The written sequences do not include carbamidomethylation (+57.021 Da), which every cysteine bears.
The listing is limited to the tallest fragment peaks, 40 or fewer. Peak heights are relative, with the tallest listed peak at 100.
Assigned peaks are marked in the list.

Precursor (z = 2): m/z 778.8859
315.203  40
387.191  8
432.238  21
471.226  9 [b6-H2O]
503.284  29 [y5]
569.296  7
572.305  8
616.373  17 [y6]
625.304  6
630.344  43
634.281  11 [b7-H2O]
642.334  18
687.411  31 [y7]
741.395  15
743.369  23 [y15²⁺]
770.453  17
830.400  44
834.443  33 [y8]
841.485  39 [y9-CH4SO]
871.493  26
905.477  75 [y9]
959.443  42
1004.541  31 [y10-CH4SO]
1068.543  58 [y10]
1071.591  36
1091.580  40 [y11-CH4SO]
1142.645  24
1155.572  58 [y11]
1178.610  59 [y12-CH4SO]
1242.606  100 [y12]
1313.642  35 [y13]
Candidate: ATAASSYAM[+15.9949]ALADVAK
Confidence: confident
Explained intensity: 65%
Source protein: ATP synthase subunit delta, chloroplastic (ATPD, Q9SSS9)
Location: 49-64
Protein's organism: Arabidopsis thaliana
Termini: one end was not made by the enzyme
Stretches of unproven order: T2-A3, A12-K16

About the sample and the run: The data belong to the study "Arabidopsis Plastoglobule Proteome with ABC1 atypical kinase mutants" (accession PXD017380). The sample is from Arabidopsis thaliana. Sample details: strain: Col-0; time: 2.5 weeks growth; medium: soil, 16 hour photoperiod. Protease: trypsin. MS used: Q Exactive.